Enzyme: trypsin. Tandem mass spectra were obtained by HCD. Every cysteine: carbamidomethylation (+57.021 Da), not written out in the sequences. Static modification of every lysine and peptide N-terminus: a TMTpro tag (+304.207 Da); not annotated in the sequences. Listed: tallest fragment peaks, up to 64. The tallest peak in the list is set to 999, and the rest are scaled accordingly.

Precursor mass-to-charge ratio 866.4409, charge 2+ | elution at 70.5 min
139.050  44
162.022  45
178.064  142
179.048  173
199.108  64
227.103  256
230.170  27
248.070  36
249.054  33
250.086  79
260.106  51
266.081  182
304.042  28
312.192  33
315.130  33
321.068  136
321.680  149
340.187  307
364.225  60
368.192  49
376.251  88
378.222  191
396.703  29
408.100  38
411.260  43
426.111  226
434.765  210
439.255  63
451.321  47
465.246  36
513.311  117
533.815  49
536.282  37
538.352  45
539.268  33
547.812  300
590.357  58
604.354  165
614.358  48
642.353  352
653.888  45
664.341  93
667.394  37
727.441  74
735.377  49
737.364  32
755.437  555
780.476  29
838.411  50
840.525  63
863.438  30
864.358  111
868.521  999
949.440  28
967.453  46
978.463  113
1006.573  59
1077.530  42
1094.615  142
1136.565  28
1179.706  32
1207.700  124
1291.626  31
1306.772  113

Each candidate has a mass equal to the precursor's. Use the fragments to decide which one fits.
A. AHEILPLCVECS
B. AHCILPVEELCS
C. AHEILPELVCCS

The peptide is AHEILPELVCCS (C). The matched b and y ions number 7 for A, 3 for B and 14 for C.

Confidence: firm, 99%
Assignments: 199.108 = int PE-CO; 227.103 = int PE; 248.070 = y2-H2O; 260.106 = int VC; 266.081 = y2; 321.068 = int CC; 340.187 = int LPE; 376.251 = b1; 408.100 = y3-H2O; 426.111 = y3; 439.255 = int PELV; 513.311 = b2; 547.812 = b7++; 604.354 = b8++; 614.358 = a3; 642.353 = b3; 653.888 = b9++; 727.441 = a4; 755.437 = b4; 840.525 = a5; 864.358 = y7; 868.521 = b5; 1094.615 = b7; 1179.706 = a8; 1207.700 = b8; 1306.772 = b9